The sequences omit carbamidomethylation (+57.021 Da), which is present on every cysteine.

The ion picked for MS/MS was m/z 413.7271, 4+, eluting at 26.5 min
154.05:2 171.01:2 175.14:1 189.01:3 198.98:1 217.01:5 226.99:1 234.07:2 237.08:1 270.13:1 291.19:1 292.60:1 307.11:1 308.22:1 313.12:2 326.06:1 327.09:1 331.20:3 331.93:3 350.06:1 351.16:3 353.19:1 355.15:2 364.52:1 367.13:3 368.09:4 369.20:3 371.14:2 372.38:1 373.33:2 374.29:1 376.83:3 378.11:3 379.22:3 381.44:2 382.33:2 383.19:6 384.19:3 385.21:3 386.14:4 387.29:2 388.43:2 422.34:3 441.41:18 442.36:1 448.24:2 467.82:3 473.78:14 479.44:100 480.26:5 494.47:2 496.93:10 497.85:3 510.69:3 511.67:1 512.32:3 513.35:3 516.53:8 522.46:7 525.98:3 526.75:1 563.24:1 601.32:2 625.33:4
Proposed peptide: SENGGSKPSIARPVPR 0.99
Elemental formula: C69H118N24O23
Precursor error: -0.5 ppm
Intensity explained: 48%
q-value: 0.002
Protein's organism: Trypanosoma cruzi
Measured neutral mass: 1650.879 Da
Fragment annotation:
| m/z | ion |
|---|---|
| 448.24 | y8 2+ |
| 496.93 | y9 2+ |
| 441.41 | y13 3+ |
| 217.01 | b2 |
| 189.01 | a2 |
| 479.44 | b10 2+ or y14 3+ |

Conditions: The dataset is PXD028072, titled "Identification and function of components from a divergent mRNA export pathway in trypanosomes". Species sampled: Trypanosoma cruzi Dm28c. Sample conditions: strain: Dm28c; genotype: wild type. The sample was digested using trypsin. Spectra from LTQ Orbitrap XL ETD. Fragment m/z values are accurate only to about 0.5.